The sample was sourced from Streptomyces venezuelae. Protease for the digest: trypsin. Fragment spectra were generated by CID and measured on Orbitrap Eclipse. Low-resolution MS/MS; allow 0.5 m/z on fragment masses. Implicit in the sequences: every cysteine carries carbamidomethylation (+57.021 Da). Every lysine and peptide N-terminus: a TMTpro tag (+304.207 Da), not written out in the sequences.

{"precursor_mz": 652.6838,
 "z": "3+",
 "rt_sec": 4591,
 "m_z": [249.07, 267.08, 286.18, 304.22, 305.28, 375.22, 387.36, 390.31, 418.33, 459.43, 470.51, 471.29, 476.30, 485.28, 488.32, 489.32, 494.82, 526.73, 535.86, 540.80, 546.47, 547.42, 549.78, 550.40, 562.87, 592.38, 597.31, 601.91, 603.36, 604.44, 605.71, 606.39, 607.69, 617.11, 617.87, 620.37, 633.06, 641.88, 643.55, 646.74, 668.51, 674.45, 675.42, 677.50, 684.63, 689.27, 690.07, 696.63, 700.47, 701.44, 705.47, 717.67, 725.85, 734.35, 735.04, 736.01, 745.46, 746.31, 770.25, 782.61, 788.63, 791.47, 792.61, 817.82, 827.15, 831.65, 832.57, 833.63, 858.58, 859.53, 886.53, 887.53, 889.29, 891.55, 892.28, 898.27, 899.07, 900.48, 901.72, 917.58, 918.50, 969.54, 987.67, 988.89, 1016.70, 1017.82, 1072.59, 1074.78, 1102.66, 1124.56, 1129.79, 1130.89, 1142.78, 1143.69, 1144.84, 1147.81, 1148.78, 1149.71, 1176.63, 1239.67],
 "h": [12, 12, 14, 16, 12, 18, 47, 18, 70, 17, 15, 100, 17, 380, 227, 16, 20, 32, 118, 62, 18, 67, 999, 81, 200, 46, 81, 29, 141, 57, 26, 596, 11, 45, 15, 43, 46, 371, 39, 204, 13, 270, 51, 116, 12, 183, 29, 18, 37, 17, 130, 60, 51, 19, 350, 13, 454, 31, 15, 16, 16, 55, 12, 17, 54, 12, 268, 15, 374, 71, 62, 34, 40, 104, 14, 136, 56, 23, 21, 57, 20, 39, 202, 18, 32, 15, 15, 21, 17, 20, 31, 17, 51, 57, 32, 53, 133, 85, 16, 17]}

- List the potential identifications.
  IEGLDHELAAELGER, probability 0.99

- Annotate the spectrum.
  549.78 (b7++), 606.39 (b8++), 745.46 (y7), 485.28 (b6++), 858.58 (y8), 641.88 (b9++), 674.45 (y6), 832.57 (b5), 646.74 (parent-H2O+++), 987.67 (y9), 562.87 (y10++), 603.36 (y5), 705.47 (y13++), 891.55 (b14++), 859.53 (y8 isotope), 418.33 (b1), 547.42 (b2), 717.67 (b4), 827.15 (b13++), 675.42 (y6 isotope), 620.37 (y11++), 746.31 (y7 isotope), 833.63 (b5 isotope)

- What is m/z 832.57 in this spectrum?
  m/z: 832.57 | Ion: b5 | Description: the first 5 residues (IEGLD), charge 1+